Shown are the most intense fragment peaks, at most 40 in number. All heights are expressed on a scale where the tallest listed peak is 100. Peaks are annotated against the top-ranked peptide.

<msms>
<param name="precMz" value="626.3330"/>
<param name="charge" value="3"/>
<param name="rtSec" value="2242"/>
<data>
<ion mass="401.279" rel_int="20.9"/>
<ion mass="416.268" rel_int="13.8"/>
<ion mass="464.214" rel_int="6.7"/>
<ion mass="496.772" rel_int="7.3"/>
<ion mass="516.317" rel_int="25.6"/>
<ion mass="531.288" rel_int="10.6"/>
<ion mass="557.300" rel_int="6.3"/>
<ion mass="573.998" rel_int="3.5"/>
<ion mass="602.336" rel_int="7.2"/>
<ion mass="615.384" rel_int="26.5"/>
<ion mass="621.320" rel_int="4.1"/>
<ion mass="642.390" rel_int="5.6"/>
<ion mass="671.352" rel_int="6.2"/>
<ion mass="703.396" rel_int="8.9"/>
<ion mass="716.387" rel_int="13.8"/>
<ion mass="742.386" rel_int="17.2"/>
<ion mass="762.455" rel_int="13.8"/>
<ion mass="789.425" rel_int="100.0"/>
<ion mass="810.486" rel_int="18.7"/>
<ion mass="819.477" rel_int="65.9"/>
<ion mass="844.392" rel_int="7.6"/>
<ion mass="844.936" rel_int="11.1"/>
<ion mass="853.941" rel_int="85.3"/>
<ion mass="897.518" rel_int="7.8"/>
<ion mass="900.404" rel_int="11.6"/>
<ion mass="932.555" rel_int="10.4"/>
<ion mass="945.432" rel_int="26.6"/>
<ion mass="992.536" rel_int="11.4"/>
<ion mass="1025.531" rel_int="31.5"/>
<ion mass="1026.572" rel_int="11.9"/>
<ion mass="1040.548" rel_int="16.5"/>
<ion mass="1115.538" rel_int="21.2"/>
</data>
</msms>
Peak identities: b8-H2O++ (464.214), y4+ (516.317), y5+ (615.384), y12++ (703.396), y6+ (762.455), y14++ (789.425), y7+ (819.477), b7+ (844.392), y15-H2O++ (844.936), y15++ (853.941), y8+ (932.555), b8+ (945.432), b10+ (1115.538)
Best candidate: (cam)-LEGDRESTLGFVDLLR
Certainty: 0.80
Alternatives: another sequence or form (confidence 0.20)
Precursor neutral mass: 1875.977 Da

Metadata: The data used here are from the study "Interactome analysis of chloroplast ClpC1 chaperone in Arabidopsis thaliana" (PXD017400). The sample material stems from Arabidopsis thaliana. The sample: material: rosette leaf, StrepTactin affinity eluate. Proteins were subjected to digestion with trypsin. Spectra were acquired on Q Exactive.